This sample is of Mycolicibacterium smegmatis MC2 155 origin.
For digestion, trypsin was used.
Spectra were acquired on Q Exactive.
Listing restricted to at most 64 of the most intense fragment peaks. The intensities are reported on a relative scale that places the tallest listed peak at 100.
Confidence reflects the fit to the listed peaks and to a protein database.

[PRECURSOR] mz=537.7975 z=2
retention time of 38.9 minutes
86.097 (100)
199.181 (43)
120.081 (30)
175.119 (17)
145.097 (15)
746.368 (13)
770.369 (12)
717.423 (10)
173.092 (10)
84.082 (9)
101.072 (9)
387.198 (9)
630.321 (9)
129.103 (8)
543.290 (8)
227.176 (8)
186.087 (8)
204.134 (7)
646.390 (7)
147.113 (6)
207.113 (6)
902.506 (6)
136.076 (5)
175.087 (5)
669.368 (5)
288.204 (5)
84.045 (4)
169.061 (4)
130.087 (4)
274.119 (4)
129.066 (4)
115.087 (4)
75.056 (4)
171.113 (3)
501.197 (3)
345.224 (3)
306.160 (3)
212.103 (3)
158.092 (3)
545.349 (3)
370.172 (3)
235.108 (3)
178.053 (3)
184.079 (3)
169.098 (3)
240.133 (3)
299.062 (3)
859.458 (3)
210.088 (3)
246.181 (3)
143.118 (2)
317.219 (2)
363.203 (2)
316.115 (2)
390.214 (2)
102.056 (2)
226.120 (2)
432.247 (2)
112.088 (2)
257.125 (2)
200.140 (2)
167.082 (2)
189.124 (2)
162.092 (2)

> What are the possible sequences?
TAGQATSLAVR
Confidence: 99%
Alternatives: none in contention

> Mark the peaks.
84.045 = imm Q-NH3, 86.097 = imm L/I, 101.072 = imm Q, 112.088 = imm R-NH3, 145.097 = a2, 158.092 = y1-NH3, 173.092 = b2, 175.119 = y1, 212.103 = b3-H2O, 257.125 = internal AGQ, 345.224 = y3, 646.390 = y6, 717.423 = y7, 902.506 = y9

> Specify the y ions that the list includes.
y1, y3, y6, y7 and y9.